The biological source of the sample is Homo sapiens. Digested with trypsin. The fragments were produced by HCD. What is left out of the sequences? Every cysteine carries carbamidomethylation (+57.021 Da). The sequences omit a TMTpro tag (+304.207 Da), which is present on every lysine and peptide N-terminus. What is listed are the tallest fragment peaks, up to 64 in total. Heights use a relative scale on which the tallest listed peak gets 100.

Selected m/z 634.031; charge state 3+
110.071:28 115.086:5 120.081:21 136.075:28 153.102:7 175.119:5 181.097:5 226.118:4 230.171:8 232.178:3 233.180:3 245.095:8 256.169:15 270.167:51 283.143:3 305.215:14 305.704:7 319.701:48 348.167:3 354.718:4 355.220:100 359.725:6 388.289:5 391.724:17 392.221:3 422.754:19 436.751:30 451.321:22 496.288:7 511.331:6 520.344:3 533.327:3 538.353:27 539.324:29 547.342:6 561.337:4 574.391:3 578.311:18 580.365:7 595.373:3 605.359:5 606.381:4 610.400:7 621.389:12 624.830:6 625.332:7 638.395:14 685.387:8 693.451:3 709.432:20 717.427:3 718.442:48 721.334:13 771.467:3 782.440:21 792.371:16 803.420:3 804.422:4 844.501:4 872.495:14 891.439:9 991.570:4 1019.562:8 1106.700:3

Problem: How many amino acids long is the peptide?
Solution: 11 residues.

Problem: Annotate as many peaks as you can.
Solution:
110.07: imm H
120.08: imm F
136.08: imm Y
245.10: int(PM(+15.99))
270.17: b2 2+
305.22: intact tag
319.70: b3 2+
355.22: b4 2+
359.73: y4-CH4SO 2+
391.72: y4 2+
436.75: b5 2+
451.32: y1
511.33: a2
520.34: y2-H2O
538.35: y2
539.32: b2
610.40: a3
621.39: y3-CH4SO
638.40: b3
685.39: y3
709.43: b4
718.44: y4-CH4SO
782.44: y4
844.50: a5
872.50: b5
991.57: a6
1019.56: b6

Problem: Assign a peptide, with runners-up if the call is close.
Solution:
  PHVAYFVPM(+15.99)SK	fairly confident

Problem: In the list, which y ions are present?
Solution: y1, y2, y3 and y4.

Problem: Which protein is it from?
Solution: Tyrosine--tRNA ligase, cytoplasmic (YARS1, P54577), residues 48 to 58.